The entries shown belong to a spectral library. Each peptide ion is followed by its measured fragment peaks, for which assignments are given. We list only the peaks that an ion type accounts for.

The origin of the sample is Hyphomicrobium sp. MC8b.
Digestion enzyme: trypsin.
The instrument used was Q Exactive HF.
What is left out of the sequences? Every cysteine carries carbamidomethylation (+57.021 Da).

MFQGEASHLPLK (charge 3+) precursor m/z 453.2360
[101.0714,127] (immonium Q)
[102.0554,81] (immonium E)
[104.0530,646] (immonium M)
[110.0715,385] (immonium H)
[120.0808,999] (immonium F)
[129.1021,315] (y1-H2O)
[130.0863,387] (y1-NH3)
[141.0658,93] (int. AS-H2O)
[147.1125,389] (y1)
[159.0764,46] (int. AS)
[169.0607,40] (int. GE-H2O)
[183.1491,281] (int. LP-CO)
[187.0713,33] (int. GE)
[211.1429,157] (int. LP)
[225.0983,82] (int. SH)
[242.1841,24] (y2-H2O)
[251.1216,559] (a2)
[251.1498,117] (int. HL)
[260.1966,131] (y2)
[276.1338,45] (int. FQ)
[279.1153,31] (b2)
[296.1343,88] (int. ASH)
[338.1803,51] (int. SHL)
[347.7155,32] (y6++)
[357.2485,478] (y3)
[409.2175,30] (int. ASHL)
[464.1907,40] (b4)
[470.3338,112] (y4)
[531.7870,32] (y10-NH3++)
[575.2241,82] (b5-H2O)
[593.2314,156] (b5)
[694.4203,39] (y6)
[765.4584,33] (y7)
[951.5194,46] (y9)
Probability correct: 99%

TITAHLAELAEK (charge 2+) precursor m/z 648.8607
[102.0553,94] (immonium E)
[110.0715,357] (immonium H)
[129.1022,584] (y1-H2O)
[130.0861,259] (y1-NH3)
[147.1125,257] (y1)
[185.1290,33] (int. LA)
[187.1439,999] (a2)
[201.0860,39] (int. AE)
[209.1031,75] (int. AH)
[215.1389,266] (b2)
[223.1557,30] (int. HL-CO)
[251.1499,106] (int. HL)
[258.1443,178] (y2-H2O)
[276.1549,108] (y2)
[298.1750,74] (b3-H2O)
[310.1506,136] (int. TAH)
[314.1714,80] (int. LAE)
[316.1851,82] (b3)
[322.1854,40] (int. AHL)
[347.1916,106] (y3)
[385.2064,26] (int. AELA)
[423.2345,40] (int. ITAH)
[451.2274,63] (int. HLAE)
[455.7539,159] (y8++)
[460.2748,72] (y4)
[496.2844,34] (a5)
[524.2814,75] (b5)
[541.7949,34] (y10++)
[589.3151,37] (y5)
[637.3635,86] (b6)
[660.3572,205] (y6)
[708.3979,87] (b7)
[773.4422,184] (y7)
[837.4447,120] (b8)
[910.5021,149] (y8)
[950.5383,33] (b9)
[981.5397,69] (y9)
[1082.5829,108] (y10)
Probability correct: 99%

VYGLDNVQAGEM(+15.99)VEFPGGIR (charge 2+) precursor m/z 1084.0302
[157.1089,22] (y1-H2O)
[171.1126,39] (int. GL)
[175.1185,141] (y1)
[221.0920,73] (int. YG)
[228.1343,36] (int. VQ)
[230.0760,126] (int. DN)
[235.1436,251] (a2)
[263.1384,227] (b2)
[286.1402,37] (int. GLD)
[320.1597,361] (b3)
[325.1876,62] (int. PGGI)
[329.1454,68] (int. DNV)
[334.1045,22] (int. GEM(+15.99))
[334.1748,28] (int. YGL)
[342.1755,20] (int. NVQ)
[343.1609,34] (int. LDN)
[400.1812,65] (int. GLDN)
[402.2433,90] (y4)
[449.2027,222] (int. YGLD)
[482.2735,93] (y5-NH3)
[499.3021,999] (y5)
[530.2599,27] (b5-H2O)
[548.2681,34] (b5)
[629.3431,32] (y6-NH3)
[644.3052,24] (b6-H2O)
[645.2848,226] (b6-NH3)
[646.3714,542] (y6)
[662.3126,150] (b6)
[733.3875,34] (a7)
[743.3698,27] (b7-H2O)
[744.3533,37] (b7-NH3)
[761.3781,96] (b7)
[775.4100,239] (y7)
[872.4200,27] (b8-NH3)
[874.4767,197] (y8)
[957.5150,242] (y9-CH4SO)
[1021.5117,122] (y9)
[1086.5564,115] (y10-CH4SO)
[1143.5776,684] (y11-CH4SO)
[1150.5356,30] (y10)
[1207.5786,359] (y11)
[1214.6178,846] (y12-CH4SO)
[1260.6130,32] (y12-H2O)
[1278.6134,331] (y12)
[1342.6750,723] (y13-CH4SO)
[1389.6523,160] (y13-NH3)
[1406.6790,353] (y13)
[1441.7419,192] (y14-CH4SO)
[1505.7384,103] (y14)
[1555.7889,168] (y15-CH4SO)
[1619.7753,38] (y15)
[1670.8158,185] (y16-CH4SO)
[1734.7915,34] (y16)
Probability correct: 99%